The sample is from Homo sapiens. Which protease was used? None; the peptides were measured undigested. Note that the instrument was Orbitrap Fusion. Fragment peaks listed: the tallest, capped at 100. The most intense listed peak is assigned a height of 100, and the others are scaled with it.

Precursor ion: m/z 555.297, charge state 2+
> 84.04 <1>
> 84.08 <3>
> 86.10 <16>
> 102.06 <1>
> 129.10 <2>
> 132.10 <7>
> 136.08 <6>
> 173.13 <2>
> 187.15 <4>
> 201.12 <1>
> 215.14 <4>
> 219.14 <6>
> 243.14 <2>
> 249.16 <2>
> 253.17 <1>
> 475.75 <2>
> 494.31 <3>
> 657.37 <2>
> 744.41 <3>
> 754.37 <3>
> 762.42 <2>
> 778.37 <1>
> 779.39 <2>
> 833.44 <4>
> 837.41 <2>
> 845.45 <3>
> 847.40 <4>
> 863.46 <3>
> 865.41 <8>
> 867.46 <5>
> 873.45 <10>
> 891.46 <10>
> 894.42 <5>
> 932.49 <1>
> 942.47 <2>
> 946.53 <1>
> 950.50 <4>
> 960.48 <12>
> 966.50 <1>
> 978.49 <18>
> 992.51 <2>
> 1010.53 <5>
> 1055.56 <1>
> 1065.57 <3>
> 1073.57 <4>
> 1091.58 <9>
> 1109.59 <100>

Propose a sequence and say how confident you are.
ELLRYSESL 0.99

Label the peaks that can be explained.
imm. E-18	84.04
imm. L/I	86.10
a1	102.06
y1	132.10
imm. Y	136.08
y2-18	201.12
a2	215.14
y2	219.14
b2	243.14
b4-18	494.31
b5-18	657.37
b6-18	744.41
y6	754.37
b6	762.42
a7	863.46
y7	867.46
b7-18	873.45
b7	891.46
a8	950.50
b8-18	960.48
b8	978.49
p	1109.59

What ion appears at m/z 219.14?
mz=219.14; ion=y2; description=the last 2 residues (SL), charge 1+

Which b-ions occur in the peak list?
b2, b6, b7 and b8.